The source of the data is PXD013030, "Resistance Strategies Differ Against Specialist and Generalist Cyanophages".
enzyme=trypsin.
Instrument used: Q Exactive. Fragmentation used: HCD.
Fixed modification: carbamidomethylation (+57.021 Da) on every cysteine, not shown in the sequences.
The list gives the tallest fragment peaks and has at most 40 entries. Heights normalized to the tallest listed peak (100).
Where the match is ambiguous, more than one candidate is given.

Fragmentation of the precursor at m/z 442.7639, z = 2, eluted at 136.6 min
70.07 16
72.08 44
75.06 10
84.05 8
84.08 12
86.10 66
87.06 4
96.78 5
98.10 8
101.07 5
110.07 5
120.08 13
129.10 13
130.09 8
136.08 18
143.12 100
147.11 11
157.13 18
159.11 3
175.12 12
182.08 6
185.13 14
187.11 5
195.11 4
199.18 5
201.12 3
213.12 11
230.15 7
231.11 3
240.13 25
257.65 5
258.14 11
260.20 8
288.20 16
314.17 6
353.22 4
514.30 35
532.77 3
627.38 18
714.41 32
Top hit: KEIPEIR
Conf.: tentative
Runners-up: KELPELR (tentative)
The I/L forms fit the peaks equally well.
Fragment assignments for the leading candidate: y1+ 175.12, y2+ 288.20, y4+ 514.30, y4++ 257.65, y5+ 627.38, b2+ 258.14, b2-H2O+ 240.13, b3-H2O+ 353.22, a2+ 230.15, immonium P 70.07, immonium E-H2O 84.05, immonium K-NH3 84.08, immonium L/I 86.10